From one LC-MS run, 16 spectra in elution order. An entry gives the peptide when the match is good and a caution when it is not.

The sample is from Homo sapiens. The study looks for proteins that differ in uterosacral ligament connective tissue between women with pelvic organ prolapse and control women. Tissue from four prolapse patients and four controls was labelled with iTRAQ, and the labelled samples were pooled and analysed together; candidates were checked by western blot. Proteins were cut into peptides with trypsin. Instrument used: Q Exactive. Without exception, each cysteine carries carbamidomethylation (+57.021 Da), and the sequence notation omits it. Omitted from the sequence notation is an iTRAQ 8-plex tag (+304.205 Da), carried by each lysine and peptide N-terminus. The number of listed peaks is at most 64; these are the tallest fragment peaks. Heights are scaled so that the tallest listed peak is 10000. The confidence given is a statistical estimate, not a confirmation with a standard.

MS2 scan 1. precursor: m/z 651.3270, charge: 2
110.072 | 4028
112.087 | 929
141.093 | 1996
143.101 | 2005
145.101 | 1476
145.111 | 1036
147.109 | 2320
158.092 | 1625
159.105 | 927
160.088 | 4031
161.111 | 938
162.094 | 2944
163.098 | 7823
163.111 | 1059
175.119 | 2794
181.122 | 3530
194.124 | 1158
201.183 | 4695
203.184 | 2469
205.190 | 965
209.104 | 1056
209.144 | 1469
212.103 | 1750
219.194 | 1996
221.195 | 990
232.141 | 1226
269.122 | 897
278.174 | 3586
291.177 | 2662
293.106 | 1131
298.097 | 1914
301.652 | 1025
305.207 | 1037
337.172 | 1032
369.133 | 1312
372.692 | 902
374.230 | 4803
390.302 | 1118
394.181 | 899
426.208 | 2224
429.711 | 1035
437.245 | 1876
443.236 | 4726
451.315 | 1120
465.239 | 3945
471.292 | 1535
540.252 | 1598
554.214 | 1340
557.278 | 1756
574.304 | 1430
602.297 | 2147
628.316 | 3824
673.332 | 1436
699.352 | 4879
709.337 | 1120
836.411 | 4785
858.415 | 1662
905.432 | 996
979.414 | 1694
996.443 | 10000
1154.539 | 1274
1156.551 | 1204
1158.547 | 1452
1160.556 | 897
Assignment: CHAANPNGR with an M+1 precursor [99%]
Mods: only the fixed ones | Formula: C45[13C]7H85N20[15N]O16S | Protein's organism: Homo sapiens
Peak labels:
699.352,y7
836.411,y8
443.236,y4
110.072,immonium H
465.239,b1
628.316,y6
175.119,y1
426.208,y4-NH3
602.297,b2
437.245,a1
557.278,y5
858.415,b5
158.092,y1-NH3
540.252,y5-NH3
673.332,b3
574.304,a2
232.141,y2
429.711,b5++
112.087,immonium R-NH3
372.692,b4++
394.181,int. HAAN
269.122,int. PNG

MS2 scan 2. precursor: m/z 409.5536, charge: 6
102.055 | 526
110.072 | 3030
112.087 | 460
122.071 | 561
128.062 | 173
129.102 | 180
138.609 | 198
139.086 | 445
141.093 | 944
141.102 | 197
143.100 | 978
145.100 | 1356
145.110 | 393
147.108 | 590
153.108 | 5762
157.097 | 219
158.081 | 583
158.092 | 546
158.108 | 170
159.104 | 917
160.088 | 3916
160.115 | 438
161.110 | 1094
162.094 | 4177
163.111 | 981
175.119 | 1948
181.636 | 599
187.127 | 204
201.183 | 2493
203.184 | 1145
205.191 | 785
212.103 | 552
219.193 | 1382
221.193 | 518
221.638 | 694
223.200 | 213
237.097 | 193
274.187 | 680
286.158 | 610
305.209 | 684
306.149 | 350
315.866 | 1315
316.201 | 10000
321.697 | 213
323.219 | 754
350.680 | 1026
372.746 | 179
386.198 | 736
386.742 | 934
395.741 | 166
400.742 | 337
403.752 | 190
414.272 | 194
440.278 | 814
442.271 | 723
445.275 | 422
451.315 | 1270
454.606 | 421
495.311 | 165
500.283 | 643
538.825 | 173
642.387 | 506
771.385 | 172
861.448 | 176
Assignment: no reliable match

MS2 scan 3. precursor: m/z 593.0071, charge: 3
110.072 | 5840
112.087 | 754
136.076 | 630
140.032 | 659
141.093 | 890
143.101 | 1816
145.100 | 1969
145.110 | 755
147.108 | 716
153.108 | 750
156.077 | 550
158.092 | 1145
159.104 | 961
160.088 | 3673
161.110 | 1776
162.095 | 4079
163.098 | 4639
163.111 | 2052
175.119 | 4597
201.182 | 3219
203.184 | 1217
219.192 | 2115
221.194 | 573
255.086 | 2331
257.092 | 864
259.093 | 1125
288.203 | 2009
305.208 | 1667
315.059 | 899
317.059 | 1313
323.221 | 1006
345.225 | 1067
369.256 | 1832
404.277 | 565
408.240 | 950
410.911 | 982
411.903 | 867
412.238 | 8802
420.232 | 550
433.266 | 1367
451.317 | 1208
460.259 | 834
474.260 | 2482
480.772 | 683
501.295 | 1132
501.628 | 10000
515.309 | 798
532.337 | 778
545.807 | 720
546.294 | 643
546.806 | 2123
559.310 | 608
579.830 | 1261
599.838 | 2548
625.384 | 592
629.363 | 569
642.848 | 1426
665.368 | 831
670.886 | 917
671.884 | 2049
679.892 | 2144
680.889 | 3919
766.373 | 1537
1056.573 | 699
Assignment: QEELRRLEELR with an M+2 precursor [75%]
Peak labels:
175.119,y1
679.892,b8++
671.884,y10++
288.203,y2
433.266,b1
158.092,y1-NH3
408.240,y6++
670.886,b8-H2O++
112.087,immonium R-NH3
480.772,b5++
546.294,y4

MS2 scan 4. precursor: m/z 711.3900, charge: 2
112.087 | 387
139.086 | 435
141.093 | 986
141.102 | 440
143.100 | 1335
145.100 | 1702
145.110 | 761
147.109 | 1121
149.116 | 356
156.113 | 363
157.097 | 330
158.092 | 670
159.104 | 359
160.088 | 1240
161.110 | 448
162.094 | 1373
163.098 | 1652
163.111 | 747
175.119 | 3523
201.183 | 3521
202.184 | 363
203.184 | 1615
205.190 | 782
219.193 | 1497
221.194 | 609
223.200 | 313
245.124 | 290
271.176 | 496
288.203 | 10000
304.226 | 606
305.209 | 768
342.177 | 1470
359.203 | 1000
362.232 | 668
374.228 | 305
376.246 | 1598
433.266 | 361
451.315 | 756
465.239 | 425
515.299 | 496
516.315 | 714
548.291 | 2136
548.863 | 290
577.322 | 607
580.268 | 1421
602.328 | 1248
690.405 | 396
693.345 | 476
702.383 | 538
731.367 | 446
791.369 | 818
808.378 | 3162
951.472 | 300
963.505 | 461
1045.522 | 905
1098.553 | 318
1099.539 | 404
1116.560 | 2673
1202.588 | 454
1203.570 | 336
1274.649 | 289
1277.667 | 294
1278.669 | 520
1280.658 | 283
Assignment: GSQLEDQALR with an M+1 precursor [99%]
Mods: only the fixed ones | Formula: C52[13C]7H101N18[15N]O21 | Protein's organism: Homo sapiens
Peak labels:
288.203,y2
175.119,y1
602.328,y5
158.092,y1-NH3
362.232,b1
577.322,b3
702.383,parent-NH3++
271.176,y2-NH3
731.367,y6
690.405,b4
112.087,immonium R-NH3

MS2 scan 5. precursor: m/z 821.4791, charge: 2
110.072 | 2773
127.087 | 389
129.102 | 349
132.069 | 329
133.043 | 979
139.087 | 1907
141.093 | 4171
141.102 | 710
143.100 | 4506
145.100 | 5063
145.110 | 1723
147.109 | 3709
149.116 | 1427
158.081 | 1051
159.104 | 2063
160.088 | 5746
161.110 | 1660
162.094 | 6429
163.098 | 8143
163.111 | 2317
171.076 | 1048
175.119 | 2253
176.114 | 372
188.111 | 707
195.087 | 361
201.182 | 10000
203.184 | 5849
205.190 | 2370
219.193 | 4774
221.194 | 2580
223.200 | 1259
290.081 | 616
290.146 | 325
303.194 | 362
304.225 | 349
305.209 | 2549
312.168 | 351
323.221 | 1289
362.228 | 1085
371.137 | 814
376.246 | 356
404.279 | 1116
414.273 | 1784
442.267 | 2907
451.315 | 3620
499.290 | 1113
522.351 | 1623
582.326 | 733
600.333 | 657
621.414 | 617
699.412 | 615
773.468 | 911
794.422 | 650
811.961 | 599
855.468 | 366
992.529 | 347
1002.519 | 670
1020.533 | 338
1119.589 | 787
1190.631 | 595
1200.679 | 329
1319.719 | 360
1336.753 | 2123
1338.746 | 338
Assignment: HGTVSSFVAK with an M+1 precursor [99%]
Mods: only the fixed ones | Formula: C60[13C]14H121N19[15N]2O20 | Protein's organism: Homo sapiens
Peak labels:
451.315,y1
442.267,b1
110.072,immonium H
305.209,whole tag
414.273,a1
522.351,y2
499.290,b2
1119.589,b8
582.326,b3-H2O
1002.519,b7-H2O
600.333,b3
621.414,y3
699.412,b4
811.961,parent-H2O++
1190.631,b9
855.468,b6-H2O
1020.533,b7

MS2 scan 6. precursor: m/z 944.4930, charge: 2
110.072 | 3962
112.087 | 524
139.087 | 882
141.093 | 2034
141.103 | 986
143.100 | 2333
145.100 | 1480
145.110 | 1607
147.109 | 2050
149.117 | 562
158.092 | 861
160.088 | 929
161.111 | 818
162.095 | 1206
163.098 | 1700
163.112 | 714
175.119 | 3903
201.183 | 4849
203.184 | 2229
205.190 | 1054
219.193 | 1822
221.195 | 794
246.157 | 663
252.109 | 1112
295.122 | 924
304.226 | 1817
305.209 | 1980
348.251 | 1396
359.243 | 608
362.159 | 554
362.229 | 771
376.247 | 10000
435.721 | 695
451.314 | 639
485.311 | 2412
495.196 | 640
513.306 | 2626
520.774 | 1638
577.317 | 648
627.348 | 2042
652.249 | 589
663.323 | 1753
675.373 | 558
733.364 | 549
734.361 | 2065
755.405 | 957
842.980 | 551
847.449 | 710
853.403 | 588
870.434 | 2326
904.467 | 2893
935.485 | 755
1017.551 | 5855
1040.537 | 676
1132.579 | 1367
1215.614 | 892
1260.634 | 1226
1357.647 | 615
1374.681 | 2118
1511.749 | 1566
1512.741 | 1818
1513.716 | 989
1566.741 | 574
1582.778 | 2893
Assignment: AHNQDLGLAGSCLAR with an M+1 precursor [99%]
Mods: only the fixed ones | Formula: C71[13C]7H131N26[15N]O25S | Protein's organism: Homo sapiens
Peak labels:
376.247,b1
1017.551,y10
110.072,immonium H
175.119,y1
904.467,y9
513.306,b2
485.311,a2
870.434,b5
1374.681,y13
734.361,y7
627.348,b3
1512.741,y14 M+1
663.323,y6
520.774,b7++
1511.749,y14
348.251,a1
1132.579,y11
1260.634,y12
252.109,int. HN
755.405,b4
158.092,y1-NH3
935.485,parent-NH3++
847.449,y8
1040.537,b7
246.157,y2
577.317,b8++
495.196,int. HNQD
1357.647,y13-NH3
359.243,y3
853.403,b5-NH3
112.087,immonium R-NH3

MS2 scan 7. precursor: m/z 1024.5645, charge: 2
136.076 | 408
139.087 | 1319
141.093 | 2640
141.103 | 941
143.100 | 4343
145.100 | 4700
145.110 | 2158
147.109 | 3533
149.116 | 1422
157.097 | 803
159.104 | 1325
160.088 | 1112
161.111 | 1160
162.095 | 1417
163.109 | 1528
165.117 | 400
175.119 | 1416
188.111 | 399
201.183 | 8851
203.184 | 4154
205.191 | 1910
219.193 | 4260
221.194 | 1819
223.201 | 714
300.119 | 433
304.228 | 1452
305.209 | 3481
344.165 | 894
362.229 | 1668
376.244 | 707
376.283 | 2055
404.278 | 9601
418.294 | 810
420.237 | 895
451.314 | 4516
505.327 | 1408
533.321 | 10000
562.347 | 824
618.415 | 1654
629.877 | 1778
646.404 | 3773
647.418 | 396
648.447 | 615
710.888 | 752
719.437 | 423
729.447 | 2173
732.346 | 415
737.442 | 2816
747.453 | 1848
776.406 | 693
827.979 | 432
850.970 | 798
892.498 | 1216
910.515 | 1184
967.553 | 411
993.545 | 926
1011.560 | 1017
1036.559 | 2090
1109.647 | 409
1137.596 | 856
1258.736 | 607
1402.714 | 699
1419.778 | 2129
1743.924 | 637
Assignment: VEITYTPSDGTQK with an M+1 precursor [99%]
Mods: only the fixed ones | Formula: C76[13C]14H147N21[15N]2O30 | Protein's organism: Homo sapiens
Peak labels:
533.321,b2
404.278,b1
451.314,y1
646.404,b3
305.209,whole tag
737.442,y4
729.447,b4-H2O
1036.559,y7
376.283,a1
747.453,b4
618.415,a3
505.327,a2
892.498,b5-H2O
910.515,b5
1011.560,b6
993.545,b6-H2O
1137.596,y8
562.347,y2-NH3
300.119,int. PSD
719.437,y4-H2O
136.076,immonium Y

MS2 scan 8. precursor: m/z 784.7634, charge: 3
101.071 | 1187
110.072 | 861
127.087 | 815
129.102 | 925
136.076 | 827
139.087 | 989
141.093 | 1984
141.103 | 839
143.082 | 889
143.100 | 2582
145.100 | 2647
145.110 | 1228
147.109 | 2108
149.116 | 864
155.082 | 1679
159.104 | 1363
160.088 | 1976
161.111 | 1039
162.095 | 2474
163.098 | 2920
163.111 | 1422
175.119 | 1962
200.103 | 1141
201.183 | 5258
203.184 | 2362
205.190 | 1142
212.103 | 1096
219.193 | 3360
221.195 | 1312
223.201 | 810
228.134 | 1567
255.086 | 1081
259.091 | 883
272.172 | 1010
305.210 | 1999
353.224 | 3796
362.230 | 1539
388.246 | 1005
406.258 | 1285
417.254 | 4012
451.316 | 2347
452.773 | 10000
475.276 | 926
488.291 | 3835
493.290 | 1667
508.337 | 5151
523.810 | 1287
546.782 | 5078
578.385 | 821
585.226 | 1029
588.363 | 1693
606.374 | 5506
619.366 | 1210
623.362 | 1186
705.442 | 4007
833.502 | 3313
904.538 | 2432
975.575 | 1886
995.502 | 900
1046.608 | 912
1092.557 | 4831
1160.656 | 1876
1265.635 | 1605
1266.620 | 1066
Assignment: TSIVQAAAGGVPGGGSNN[+0.9840]GK with an M+1 precursor [90%]
Mods: deamidation on N18 | Formula: C85[13C]14H167N29[15N]2O34 | Protein's organism: Homo sapiens
Peak labels:
606.374,b3
508.337,y2
546.782,y9++
1092.557,y9
705.442,b4
833.502,b5
904.538,b6
451.316,y1
305.210,whole tag
975.575,b7
1160.656,b10
588.363,b3-H2O
493.290,b2
406.258,b1
101.071,immonium Q
623.362,y3
200.103,int. AAG
212.103,int. PGG
475.276,b2-H2O
1046.608,b8
995.502,y8
578.385,a3

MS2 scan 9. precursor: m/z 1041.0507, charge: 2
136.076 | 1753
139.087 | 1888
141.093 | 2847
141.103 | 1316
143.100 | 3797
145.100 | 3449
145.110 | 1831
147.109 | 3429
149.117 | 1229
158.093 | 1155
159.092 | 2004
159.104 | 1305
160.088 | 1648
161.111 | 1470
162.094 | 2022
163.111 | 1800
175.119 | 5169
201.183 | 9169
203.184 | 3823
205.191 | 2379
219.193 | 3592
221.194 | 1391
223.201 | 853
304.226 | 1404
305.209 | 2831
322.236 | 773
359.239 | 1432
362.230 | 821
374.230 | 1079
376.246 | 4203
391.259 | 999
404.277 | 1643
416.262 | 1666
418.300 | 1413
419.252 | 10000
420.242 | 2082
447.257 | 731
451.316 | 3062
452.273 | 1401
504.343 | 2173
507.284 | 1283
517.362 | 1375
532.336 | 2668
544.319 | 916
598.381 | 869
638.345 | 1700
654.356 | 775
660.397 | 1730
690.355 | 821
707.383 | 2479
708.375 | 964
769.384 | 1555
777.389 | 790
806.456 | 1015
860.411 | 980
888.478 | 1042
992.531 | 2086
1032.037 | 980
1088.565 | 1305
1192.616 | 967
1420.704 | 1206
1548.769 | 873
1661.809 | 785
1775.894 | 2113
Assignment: NLQNNAEWVYQGAIR with an M+1 precursor [99%]
Mods: only the fixed ones | Formula: C85[13C]7H142N27[15N]O27 | Protein's organism: Homo sapiens
Peak labels:
419.252,b1
175.119,y1
532.336,b2
707.383,y6
504.343,a2
1775.894,b13-NH3
992.531,y8
159.092,immonium W
136.076,immonium Y
660.397,b3
416.262,y4
359.239,y3
1088.565,b7
1420.704,y12
158.093,y1-NH3
888.478,b5
806.456,y7
391.259,a1
1032.037,parent-NH3++
1192.616,y10
544.319,y5
1548.769,y13
690.355,y6-NH3
1661.809,y14

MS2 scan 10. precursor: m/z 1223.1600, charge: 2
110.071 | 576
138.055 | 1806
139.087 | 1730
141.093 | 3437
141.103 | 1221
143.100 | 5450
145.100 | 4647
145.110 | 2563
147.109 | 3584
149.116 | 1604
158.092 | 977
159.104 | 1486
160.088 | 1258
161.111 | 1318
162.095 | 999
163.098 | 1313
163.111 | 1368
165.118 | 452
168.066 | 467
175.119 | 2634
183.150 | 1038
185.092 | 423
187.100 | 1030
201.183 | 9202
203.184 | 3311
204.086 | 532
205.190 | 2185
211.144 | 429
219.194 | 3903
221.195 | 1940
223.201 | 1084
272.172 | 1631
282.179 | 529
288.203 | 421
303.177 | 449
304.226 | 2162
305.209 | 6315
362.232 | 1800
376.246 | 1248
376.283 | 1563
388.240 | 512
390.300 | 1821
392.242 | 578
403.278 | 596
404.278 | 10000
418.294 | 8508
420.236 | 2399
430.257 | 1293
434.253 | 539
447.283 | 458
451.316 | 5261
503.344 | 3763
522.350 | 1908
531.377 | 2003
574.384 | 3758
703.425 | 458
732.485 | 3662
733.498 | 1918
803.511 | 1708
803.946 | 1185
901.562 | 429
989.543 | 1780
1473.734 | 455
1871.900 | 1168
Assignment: VVAPTISSPVCQEQLVEAGR with an M+1 precursor [45%]
Peak labels:
404.278,b1
305.209,whole tag
503.344,b2
574.384,b3
175.119,y1
376.283,a1
158.092,y1-NH3
303.177,y3

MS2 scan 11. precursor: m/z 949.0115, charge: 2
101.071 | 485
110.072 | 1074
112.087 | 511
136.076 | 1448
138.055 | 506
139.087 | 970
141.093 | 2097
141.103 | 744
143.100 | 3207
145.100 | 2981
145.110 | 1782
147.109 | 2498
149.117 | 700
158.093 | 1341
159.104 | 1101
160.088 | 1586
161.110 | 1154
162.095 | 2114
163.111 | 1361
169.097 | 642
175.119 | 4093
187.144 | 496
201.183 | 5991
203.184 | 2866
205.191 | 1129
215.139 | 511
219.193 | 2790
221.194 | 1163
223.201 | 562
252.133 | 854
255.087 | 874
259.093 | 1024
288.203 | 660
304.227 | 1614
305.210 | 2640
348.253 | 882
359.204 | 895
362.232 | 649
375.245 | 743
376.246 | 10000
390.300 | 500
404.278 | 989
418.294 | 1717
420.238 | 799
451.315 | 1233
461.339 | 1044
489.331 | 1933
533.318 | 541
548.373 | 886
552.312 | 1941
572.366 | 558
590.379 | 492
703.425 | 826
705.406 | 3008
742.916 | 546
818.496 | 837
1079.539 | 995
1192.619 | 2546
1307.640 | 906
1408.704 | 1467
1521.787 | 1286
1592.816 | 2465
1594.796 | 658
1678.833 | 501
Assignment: ALTDLEPATEYTLR [99%]
Mods: only the fixed ones | Formula: C77[13C]7H137N20[15N]O28 | Mass error: -3.3 ppm | Protein's organism: Homo sapiens
Peak labels:
376.246,b1
175.119,y1
705.406,b4
305.210,whole tag
1192.619,y10
552.312,y4
489.331,b2
1408.704,y12
136.076,immonium Y
158.093,y1-NH3
1521.787,y13
461.339,a2
1079.539,y9
1307.640,y11
348.253,a1
818.496,b5
288.203,y2
572.366,b3-H2O
112.087,immonium R-NH3
590.379,b3

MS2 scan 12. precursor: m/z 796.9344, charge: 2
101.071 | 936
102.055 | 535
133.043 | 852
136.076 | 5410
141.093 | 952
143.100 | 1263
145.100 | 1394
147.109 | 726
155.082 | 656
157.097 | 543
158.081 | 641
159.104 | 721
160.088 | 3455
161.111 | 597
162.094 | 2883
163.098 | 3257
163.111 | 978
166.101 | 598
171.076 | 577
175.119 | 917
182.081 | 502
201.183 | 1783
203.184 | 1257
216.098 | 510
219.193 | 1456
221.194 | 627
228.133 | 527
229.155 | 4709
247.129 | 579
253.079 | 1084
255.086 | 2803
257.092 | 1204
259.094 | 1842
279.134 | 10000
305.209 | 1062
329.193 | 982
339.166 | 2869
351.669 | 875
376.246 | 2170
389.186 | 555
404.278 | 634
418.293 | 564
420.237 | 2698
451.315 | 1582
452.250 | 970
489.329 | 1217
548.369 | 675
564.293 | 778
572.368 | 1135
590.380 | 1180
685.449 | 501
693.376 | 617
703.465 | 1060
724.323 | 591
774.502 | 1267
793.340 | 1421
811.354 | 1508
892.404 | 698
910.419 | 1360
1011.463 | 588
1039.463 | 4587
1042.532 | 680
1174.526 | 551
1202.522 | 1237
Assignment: AITIASQTNCPL [85%]
Mods: only the fixed ones | Formula: C61[13C]7H117N18[15N]O22S | Mass error: -0.3 ppm | Protein's organism: Homo sapiens
Peak labels:
229.155,y2
376.246,b1
774.502,b5
489.329,b2
590.380,b3
572.368,b3-H2O
703.465,b4
101.071,immonium Q
133.043,immonium C(cam)
389.186,y3
685.449,b4-H2O

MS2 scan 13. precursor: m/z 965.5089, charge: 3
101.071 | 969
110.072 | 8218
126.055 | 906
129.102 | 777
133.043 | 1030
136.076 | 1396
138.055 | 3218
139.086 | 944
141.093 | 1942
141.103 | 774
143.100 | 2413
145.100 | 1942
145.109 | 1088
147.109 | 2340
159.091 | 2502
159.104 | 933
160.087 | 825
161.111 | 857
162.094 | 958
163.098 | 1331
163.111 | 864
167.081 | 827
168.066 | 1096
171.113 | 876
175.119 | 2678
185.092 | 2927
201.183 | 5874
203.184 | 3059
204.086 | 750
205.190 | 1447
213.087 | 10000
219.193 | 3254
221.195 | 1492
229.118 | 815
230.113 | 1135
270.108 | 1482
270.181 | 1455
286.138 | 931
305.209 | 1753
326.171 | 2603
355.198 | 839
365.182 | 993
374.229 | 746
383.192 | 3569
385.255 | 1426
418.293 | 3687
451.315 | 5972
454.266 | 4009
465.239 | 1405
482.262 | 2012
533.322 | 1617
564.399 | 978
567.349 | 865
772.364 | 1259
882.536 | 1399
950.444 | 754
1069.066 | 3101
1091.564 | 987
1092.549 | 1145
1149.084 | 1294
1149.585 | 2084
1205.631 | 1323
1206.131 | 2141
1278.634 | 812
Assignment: IN[+0.9840]ESTQNWHQLENIGNFIK [55%]
Peak labels:
110.072,immonium H
451.315,y1
418.293,b1
159.091,immonium W
305.209,whole tag
533.322,b2
882.536,y5
772.364,b10++
1092.549,b7
564.399,y2
101.071,immonium Q
1278.634,b8
950.444,b13++

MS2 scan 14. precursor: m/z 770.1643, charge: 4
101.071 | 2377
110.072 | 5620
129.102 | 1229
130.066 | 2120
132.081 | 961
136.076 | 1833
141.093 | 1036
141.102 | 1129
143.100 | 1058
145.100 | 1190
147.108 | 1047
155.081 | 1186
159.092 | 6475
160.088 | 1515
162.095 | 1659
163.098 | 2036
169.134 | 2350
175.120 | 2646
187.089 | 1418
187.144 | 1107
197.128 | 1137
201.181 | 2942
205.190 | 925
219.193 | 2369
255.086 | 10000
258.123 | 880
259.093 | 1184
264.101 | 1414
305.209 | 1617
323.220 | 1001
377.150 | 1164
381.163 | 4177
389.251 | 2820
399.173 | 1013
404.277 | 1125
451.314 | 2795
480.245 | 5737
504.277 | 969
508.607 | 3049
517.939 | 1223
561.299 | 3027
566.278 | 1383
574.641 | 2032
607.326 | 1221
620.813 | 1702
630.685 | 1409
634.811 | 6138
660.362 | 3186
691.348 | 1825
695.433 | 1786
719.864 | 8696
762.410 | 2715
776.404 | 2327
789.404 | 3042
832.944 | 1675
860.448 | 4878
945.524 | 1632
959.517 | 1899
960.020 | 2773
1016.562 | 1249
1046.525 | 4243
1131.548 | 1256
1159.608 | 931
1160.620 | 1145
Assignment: ERGPEEEHLGILGPVIWAEVGDTIR with an M+1 precursor [99%]
Mods: only the fixed ones | Formula: C130[13C]7H218N37[15N]O42 | Protein's organism: Homo sapiens
Peak labels:
719.864,b10++
159.092,immonium W
634.811,b8++
480.245,b10+++
110.072,immonium H
860.448,y8
1046.525,y9
660.362,y6
789.404,y7
561.299,y5
389.251,y3
960.020,b15++ M+1
175.120,y1
169.134,int. PV-CO
776.404,b11++
574.641,b13+++
959.517,b15++
691.348,b9++
832.944,b12++
305.209,whole tag
566.278,b7++
1131.548,b7
517.939,b11+++
155.081,int. GP
259.093,int. EE
1160.620,y10 M+1
197.128,int. PV
504.277,y4
1159.608,y10
258.123,int. WA

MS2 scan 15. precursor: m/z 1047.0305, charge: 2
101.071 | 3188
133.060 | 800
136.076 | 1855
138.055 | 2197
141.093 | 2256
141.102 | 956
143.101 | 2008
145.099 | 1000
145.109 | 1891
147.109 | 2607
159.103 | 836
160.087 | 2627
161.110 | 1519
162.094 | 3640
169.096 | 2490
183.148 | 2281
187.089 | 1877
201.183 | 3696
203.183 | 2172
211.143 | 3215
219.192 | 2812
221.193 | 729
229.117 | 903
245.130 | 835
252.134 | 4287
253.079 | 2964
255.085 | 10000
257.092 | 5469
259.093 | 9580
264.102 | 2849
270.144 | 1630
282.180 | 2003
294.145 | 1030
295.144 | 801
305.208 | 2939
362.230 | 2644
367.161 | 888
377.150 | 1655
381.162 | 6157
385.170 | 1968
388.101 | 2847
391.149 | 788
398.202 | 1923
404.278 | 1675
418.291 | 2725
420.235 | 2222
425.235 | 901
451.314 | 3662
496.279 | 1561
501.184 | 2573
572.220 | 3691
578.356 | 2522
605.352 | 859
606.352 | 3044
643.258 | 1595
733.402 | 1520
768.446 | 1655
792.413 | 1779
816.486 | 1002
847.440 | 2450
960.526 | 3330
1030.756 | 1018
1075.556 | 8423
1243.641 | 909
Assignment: DALENIDPATQMMILN [80%]
Peak labels:
1075.556,b7
960.526,b6
101.071,immonium Q
847.440,b5
420.235,b1
733.402,b4
1243.641,b9
229.117,y2-NH3
133.060,y1

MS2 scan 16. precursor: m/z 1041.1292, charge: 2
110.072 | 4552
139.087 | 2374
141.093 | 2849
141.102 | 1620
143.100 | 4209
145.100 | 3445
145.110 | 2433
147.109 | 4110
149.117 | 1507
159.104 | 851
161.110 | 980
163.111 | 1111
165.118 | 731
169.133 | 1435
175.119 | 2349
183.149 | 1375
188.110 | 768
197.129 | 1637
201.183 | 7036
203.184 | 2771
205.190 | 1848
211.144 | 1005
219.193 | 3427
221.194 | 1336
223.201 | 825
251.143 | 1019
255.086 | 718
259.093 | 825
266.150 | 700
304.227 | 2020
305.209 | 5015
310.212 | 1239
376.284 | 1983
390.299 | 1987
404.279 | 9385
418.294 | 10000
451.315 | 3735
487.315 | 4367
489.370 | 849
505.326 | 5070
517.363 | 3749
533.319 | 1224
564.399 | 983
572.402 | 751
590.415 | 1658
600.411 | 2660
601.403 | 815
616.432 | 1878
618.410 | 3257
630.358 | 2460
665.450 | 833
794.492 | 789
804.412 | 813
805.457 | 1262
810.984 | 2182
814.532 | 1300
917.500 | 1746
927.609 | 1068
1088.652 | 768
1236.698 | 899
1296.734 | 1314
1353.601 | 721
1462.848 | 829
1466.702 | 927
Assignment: ISLPVILMDETLK with an M+1 precursor [99%]
Mods: only the fixed ones | Formula: C81[13C]14H166N20[15N]2O26S | Protein's organism: Homo sapiens
Peak labels:
418.294,b1
505.326,b2
305.209,whole tag
487.315,b2-H2O
451.315,y1
618.410,b3
390.299,a1
590.415,a3
814.532,b5
310.212,int. LPV
927.609,b6
564.399,y2
665.450,y3
1462.848,y10
794.492,y4